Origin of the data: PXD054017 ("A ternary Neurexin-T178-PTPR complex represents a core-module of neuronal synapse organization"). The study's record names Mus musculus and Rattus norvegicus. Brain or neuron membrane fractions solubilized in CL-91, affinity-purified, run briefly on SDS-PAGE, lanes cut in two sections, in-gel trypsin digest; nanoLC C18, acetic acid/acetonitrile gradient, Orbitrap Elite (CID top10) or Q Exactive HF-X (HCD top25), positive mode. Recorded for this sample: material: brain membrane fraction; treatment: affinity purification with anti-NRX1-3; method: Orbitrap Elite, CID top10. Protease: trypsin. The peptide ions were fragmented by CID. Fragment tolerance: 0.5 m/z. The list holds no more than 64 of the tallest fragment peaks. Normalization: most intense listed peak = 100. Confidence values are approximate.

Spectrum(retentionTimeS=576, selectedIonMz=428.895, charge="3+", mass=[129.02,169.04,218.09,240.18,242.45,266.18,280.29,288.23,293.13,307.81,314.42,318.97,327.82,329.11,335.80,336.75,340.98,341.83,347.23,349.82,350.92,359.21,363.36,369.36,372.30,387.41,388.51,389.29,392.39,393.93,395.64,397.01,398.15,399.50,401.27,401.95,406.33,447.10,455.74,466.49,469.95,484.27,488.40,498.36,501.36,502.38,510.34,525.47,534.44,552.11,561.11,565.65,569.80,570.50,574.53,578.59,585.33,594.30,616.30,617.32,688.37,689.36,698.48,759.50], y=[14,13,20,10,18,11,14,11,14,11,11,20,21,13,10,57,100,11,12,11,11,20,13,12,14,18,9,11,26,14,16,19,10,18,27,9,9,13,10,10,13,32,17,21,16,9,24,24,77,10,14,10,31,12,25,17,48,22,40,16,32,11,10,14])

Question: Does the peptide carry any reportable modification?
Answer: Negative.

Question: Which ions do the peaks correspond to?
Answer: 218.09 [y2 +AK], 347.23 [y3 +E], 484.27 [y4 +H], 585.33 [y5 +T], 293.13 [y5^2+], 698.48 [y6 +L], 349.82 [y6^2+], 510.34 [y9^2+ +GTY], 574.53 [y10^2+ +K], 266.18 [b2 +HK], 401.27 [b7^2+], 469.95 [b8^2+ +H], 534.44 [b9^2+ +E], 569.80 [b10^2+ +A], 340.98 [y9^3+ or y6-H2O^2+]

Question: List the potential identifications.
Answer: HKGTYLTHEAK 0.99

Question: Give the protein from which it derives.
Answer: Cell adhesion molecule 3 (Cadm3, Q99N28, Mus musculus), residues 356 to 366 (other genes whose proteins hold it: 1).

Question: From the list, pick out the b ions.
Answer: b2, b7, b8, b9 and b10.